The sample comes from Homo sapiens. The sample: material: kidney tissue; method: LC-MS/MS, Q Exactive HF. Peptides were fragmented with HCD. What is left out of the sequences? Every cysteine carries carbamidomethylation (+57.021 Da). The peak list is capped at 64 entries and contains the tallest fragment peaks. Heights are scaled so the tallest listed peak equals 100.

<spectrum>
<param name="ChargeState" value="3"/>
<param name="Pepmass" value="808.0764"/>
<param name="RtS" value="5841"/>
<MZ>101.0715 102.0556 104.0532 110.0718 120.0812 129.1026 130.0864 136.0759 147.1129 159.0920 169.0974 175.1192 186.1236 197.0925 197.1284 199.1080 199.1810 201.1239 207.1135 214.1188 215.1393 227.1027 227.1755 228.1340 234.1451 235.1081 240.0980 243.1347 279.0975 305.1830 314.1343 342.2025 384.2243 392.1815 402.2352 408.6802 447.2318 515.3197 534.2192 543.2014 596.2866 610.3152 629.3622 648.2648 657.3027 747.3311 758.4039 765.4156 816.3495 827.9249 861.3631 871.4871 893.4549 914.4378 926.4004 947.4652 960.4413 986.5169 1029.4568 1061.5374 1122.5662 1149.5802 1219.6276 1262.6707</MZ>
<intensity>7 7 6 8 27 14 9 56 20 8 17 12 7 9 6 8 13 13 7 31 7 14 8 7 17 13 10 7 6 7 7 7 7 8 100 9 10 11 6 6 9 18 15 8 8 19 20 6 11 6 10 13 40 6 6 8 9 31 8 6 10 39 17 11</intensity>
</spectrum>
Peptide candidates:
* VNPESGYNVSLLYDLENLPASK [99%]
Modifications: none
Chemical formula: C108H168N26O37
Calculated mass: 2421.2064 Da
Bond coverage: 14 of 21
Source protein: Actin-related protein 2/3 complex subunit 2 (ARPC2, O15144)
Taxon: Homo sapiens
Matched peaks: 402.2352 y4; 136.0759 imm. Y; 1149.5802 y10; 214.1188 b2; 986.5169 y9; 147.1129 y1; 758.4039 y7; 747.3311 b7; 234.1451 y2; 169.0974 int. PA; 629.3622 y6; 129.1026 y1-H2O; 227.1027 int. PE; 201.1239 int. SL; 199.1810 int. LL-CO; 871.4871 y8; 515.3197 y5; 1262.6707 y11; 130.0864 y1-NH3; 197.0925 b2-NH3; 960.4413 b9; 392.1815 int. LYD; 648.2648 int. PESGYN; 1029.4568 b10-H2O; 227.1755 int. LL; 199.1080 int. PE-CO; 384.2243 y4-H2O; 215.1393 int. LE-CO; 314.1343 int. PES; 243.1347 int. LE; 102.0556 imm. E; 305.1830 y3; 186.1236 a2; 228.1340 int. NL; 279.0975 int. YD; 534.2192 int. PESGY